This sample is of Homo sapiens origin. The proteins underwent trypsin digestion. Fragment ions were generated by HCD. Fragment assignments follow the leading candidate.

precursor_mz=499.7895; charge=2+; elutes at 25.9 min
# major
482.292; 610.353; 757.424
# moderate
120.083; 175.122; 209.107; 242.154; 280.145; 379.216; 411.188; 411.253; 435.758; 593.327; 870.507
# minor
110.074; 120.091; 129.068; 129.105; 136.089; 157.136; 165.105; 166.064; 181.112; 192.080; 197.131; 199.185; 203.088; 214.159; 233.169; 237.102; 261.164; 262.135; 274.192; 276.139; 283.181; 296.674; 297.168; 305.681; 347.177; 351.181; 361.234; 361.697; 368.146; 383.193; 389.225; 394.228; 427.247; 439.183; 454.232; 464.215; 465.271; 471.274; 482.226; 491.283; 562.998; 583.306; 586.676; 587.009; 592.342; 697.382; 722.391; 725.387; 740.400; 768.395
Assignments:
175.122 → y1
610.353 → y5
305.681 → y5^2
757.424 → y6
379.216 → y6^2
870.507 → y7
435.758 → y7^2
471.274 → y8^2
129.068 → b2
242.154 → b3
389.225 → b4
593.327 → y5-NH3
297.168 → y5-NH3^2
740.400 → y6-NH3
427.247 → y7-NH3^2
214.159 → a3
110.074 → immonium H
120.083 → immonium F
Rank 1: GALFRAHAR
Estimated confidence: 85%
Calculated monoisotopic mass: 997.5570 Da | Matched intensity: 54% | Residues the ladder does not order: R5-A8